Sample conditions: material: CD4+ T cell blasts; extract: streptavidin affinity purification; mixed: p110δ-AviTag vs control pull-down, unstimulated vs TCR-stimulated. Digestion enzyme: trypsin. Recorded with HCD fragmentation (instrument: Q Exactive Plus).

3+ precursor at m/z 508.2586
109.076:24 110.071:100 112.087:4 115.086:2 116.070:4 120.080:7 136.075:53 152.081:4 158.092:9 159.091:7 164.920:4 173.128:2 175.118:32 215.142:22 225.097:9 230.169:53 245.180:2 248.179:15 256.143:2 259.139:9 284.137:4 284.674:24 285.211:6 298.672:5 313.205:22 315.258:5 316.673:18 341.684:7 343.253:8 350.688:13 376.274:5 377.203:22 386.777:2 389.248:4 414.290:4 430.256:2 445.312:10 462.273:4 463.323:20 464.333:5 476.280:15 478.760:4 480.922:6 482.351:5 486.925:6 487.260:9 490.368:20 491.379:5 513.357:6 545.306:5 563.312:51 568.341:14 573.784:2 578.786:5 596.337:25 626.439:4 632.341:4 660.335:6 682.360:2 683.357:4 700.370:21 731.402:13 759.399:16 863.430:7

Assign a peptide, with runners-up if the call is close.
[TMT6plex]-M[Oxidation]PWYHSSLTR 0.99

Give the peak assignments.
110.071 = imm H | 112.087 = imm R-NH3 | 136.075 = imm Y | 158.092 = y1-NH3 | 159.091 = imm W | 175.118 = y1 | 225.097 = int HS | 230.169 = cleaved tag | 256.143 = int PW-CO | 259.139 = y2-NH3 | 284.137 = int PW | 341.684 = y6-H2O 2+ | 350.688 = y6 2+ | 377.203 = b1 | 389.248 = y3 | 476.280 = y4 | 486.925 = p-CH4SO 3+ | 487.260 = p-CH4SO 3+ iso1 | 545.306 = y5-H2O | 563.312 = y5 | 573.784 = y9 2+ | 596.337 = b3-CH4SO | 632.341 = a3 | 660.335 = b3 | 682.360 = y6-H2O | 700.370 = y6 | 759.399 = b4-CH4SO | 863.430 = y7

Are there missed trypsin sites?
Zero missed sites.

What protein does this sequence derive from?
Tyrosine-protein kinase ZAP-70 (Zap70, P43404), residues 161 to 170.

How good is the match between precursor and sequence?
The error is -4.0 ppm, given a calculated m/z of 508.2607.

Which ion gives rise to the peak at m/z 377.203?
m/z 377.203 is identified as b1, representing the first residue (M), charge 1+.